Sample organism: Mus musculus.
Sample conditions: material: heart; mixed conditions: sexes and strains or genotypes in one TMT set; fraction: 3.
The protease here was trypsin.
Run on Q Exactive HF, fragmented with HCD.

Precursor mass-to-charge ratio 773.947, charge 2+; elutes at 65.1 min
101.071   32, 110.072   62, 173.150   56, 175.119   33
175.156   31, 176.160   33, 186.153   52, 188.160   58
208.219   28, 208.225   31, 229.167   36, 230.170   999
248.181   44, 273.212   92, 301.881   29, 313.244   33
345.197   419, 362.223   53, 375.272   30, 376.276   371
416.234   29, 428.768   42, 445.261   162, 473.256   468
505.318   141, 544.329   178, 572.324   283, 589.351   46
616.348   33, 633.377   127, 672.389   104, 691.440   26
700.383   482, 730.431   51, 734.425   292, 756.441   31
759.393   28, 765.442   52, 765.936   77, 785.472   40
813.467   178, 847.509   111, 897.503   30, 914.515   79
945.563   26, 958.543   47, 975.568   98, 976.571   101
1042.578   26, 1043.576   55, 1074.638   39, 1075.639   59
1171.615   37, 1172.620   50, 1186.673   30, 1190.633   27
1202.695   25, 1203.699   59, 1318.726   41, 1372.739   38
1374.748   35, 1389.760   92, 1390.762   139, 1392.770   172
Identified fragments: 376.276 = y1 | 505.318 = y2 | 633.377 = y3 | 734.425 = y4 | 847.509 = y5 | 975.568 = y6 | 1074.638 = y7 | 1202.695 = y8 | 345.197 = b1 | 473.256 = b2 | 572.324 = b3 | 700.383 = b4 | 813.467 = b5 | 914.515 = b6 | 1042.578 = b7 | 1171.615 = b8 | 616.348 = y3-17 | 958.543 = y6-17 | 445.261 = a2 | 544.329 = a3 | 672.389 = a4 | 785.472 = a5 | 101.071 = imm Q | 230.170 = cleaved tag | 976.571 = y6 iso1 | 1172.620 = b8 iso1
Rank 1: [+229.1629]-DQVQITQEK[+229.1629], probability 0.99
Molecular formula: C61[13C]8H117N15[15N]2O22
Calculated monoisotopic mass: 1545.8768 Da
Intensity explained: 72%
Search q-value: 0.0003
Source protein: Titin (Ttn, A2ASS6)
Location: 639-647
Protein's organism: Mus musculus